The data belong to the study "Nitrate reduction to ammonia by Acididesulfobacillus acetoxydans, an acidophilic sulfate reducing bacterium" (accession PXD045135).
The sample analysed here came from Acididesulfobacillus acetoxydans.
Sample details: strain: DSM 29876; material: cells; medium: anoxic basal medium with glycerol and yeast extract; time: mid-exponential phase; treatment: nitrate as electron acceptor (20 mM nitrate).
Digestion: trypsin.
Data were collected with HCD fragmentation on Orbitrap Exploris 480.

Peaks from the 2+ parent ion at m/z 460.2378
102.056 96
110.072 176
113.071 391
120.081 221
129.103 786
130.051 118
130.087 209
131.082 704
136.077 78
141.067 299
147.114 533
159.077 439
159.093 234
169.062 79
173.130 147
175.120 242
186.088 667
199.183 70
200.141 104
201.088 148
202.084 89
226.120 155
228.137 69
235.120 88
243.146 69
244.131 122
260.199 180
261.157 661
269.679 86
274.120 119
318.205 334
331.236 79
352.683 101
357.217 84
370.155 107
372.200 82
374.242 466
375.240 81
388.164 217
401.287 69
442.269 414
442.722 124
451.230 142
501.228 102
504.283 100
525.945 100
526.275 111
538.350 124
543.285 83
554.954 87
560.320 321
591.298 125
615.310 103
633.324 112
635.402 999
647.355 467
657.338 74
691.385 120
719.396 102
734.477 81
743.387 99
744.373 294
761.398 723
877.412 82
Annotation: 147.114: y1 +K, 261.157: y2 +N, 374.242: y3 +I, 560.320: y4 +W, 647.355: y5 +S, 761.398: y6 +N, 159.077: b2 +GT, 129.103: y1-H2O, 130.087: y1-NH3, 243.146: y2-H2O, 244.131: y2-NH3, 357.217: y3-NH3, 743.387: y6-H2O, 744.373: y6-NH3, 372.200: y6-H2O++, 141.067: b2-H2O, 131.082: a2, 451.230: parent-H2O++, 200.141: internal IN-CO, 202.084: internal NS, 228.137: internal IN, 274.120: internal SW, 370.155: internal NSW-H2O, 388.164: internal NSW, 159.093: imm(W)
Peptide call: GTNSWINK
Probability correct: 99%
Alternatives: none close
Calculated monoisotopic mass: 918.4559 Da | Mass error: +5.6 ppm | Share of listed intensity explained: 53% | Cleavages seen: 6 of 7 | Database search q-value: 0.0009 | Source protein: Cyclopropane-fatty-acyl-phospholipid synthase (DEACI_1474, A0A8S0VX35) | Location: 279-286 | Taxon: Acididesulfobacillus acetoxydans | Precursor neutral mass: 918.461 Da